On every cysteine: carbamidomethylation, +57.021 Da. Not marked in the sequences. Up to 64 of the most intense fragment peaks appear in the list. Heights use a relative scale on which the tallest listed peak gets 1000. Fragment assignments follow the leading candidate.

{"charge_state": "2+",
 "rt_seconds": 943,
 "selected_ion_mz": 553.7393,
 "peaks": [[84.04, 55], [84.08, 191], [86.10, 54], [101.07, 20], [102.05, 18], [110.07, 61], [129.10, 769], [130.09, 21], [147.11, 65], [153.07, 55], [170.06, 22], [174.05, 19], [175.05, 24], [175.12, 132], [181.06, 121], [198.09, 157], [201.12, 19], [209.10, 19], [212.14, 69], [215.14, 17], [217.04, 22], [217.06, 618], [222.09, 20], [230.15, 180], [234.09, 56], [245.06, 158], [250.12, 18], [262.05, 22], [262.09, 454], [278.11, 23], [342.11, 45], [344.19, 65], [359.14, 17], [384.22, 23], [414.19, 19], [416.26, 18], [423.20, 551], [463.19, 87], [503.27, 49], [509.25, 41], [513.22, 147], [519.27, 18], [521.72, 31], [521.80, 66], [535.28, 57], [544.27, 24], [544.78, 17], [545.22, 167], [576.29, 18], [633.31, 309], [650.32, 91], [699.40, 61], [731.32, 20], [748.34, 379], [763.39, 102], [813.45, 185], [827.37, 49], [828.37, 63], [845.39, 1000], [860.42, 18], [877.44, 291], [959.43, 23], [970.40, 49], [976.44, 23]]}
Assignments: 175.12: y1 +R | 416.26: y3 +QI | 576.29: y4 +C | 633.31: y5 +G | 748.34: y6 +N(+0.98) | 845.39: y7 +P | 423.20: y7²⁺ | 959.43: y8 +N | 262.09: b2 +M(+15.99)N | 359.14: b3 +P | 828.37: y7-NH3 | 198.09: b2-CH4SO | 245.06: b2-NH3 | 342.11: b3-NH3 | 234.09: a2 | 84.04: immonium Q-NH3 | 86.10: immonium L/I | 101.07: immonium Q
Leading candidate: M(+15.99)NPN(+0.98)GCQIR - confident
Molecular formula: C42H71N15O16S2
Bonds covered: 7 of 8
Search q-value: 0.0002
Observed mass: 1105.464 Da

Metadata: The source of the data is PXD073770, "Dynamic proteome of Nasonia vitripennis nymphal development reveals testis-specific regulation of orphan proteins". The sample derives from Nasonia vitripennis. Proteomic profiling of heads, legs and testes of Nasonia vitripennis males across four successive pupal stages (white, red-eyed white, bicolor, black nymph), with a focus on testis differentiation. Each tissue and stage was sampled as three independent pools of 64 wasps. Digest: trypsin. Analysis was carried out on Q Exactive HF.